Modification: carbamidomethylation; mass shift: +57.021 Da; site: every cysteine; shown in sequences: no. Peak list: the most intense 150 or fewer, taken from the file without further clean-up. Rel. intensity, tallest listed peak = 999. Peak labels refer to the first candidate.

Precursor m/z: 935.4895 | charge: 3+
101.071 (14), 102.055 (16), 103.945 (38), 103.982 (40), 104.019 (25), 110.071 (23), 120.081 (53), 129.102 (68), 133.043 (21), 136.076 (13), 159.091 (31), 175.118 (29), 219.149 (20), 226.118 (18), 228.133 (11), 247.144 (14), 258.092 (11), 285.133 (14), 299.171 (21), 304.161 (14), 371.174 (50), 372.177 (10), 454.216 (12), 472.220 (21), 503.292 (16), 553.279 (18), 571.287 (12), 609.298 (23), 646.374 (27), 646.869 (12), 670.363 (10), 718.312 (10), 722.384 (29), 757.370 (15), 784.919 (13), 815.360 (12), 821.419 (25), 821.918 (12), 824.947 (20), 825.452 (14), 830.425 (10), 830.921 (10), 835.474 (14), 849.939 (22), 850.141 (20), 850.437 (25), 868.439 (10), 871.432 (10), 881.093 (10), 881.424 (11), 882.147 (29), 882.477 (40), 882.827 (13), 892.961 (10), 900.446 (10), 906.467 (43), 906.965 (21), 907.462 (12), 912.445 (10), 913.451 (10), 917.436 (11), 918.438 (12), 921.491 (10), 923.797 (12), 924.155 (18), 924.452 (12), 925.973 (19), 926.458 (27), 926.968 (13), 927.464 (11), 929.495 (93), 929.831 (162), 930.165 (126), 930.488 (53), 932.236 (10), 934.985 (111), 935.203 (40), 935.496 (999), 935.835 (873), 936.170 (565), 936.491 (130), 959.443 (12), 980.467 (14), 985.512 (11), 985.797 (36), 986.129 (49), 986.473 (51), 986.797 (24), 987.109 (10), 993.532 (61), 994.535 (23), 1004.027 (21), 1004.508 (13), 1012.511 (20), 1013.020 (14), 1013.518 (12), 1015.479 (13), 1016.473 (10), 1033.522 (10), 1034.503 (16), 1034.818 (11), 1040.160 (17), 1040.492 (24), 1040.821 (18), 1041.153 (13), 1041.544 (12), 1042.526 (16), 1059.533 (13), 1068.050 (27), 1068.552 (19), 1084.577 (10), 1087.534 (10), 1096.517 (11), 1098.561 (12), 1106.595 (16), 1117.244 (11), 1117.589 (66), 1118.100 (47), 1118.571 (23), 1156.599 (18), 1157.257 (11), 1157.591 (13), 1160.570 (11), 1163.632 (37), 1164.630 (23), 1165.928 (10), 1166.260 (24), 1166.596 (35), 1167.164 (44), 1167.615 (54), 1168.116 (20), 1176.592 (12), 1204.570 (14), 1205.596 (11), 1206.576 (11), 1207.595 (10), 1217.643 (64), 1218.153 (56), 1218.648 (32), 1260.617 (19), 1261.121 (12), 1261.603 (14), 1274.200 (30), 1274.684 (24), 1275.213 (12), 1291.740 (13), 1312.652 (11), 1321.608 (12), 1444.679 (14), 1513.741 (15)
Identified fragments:
y1 +R	175.118
y5	609.298
y6 +I	722.384
y7 +I	835.474
y9 +GT	993.532
y11 +GI	1163.632
y12 +K	1291.740
y12++	646.374
y15++ +ELD	824.947
y18++ +SRN(+0.98)	1004.027
y19++ +Q	1068.050
y20++ +V	1117.589
y22++ +TV	1217.643
y23++ +L	1274.200
y24+++ +P	882.147
b2 +CP	258.092
b3 +L	371.174
b4 +T	472.220
b5 +V	571.287
b6 +V	670.363
b9 +QSR	1041.544
b10 +N(+0.98)	1156.599
b13 +ELD	1513.741
b13++	757.370
b14++ +K	821.419
b15++ +G	849.939
b16++ +I	906.467
b18++ +GT	985.512
y12-NH3	1274.684
y19-NH3++	1059.533
b4-H2O	454.216
b5-H2O	553.279
b17-H2O++	925.973
b17-NH3++	926.458
b19-NH3++	1033.522
b22-H2O++	1176.592
a1	133.043
precursor-H2O+++	929.495
precursor+++	935.496
internal-VQ	228.133
immonium Q	101.071
immonium E	102.055
immonium Y	136.076
b3 M+1	372.177
b14++ M+1	821.918
y15++ M+1	825.452
b15++ M+1	850.437
y24+++ M+1	882.477
b16++ M+1	906.965
b16++ M+2	907.462
b17-NH3++ M+1	926.968
b17-NH3++ M+2	927.464
precursor-H2O+++ M+1	929.831
precursor-H2O+++ M+2	930.165
precursor+++ M+1	935.835
precursor+++ M+2	936.170
y9 M+1	994.535
y19++ M+1	1068.552
y20++ M+1	1118.100
y11 M+1	1164.630
y22++ M+1	1218.153
y22++ M+2	1218.648
Rank 1: CPLTVVQSRN(+0.98)ELDKGIGTIISSPYR
Match confidence: fairly confident, 95%
Modified residues: deamidation on N10; Formula: C121H202N34O40S; Calculated monoisotopic mass: 2803.4538 Da; Error: -2.6 ppm; Intensity explained: 69%; Cleavages seen: 17 of 24; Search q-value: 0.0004; Measured neutral mass: 2803.447 Da

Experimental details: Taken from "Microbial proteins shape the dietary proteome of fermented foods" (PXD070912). Conditions of this sample: material: tempeh; extract: SDS lysate, S-Trap tryptic peptides. Proteins were proteolysed with trypsin. Instrument and fragmentation method: Orbitrap Exploris 480, HCD.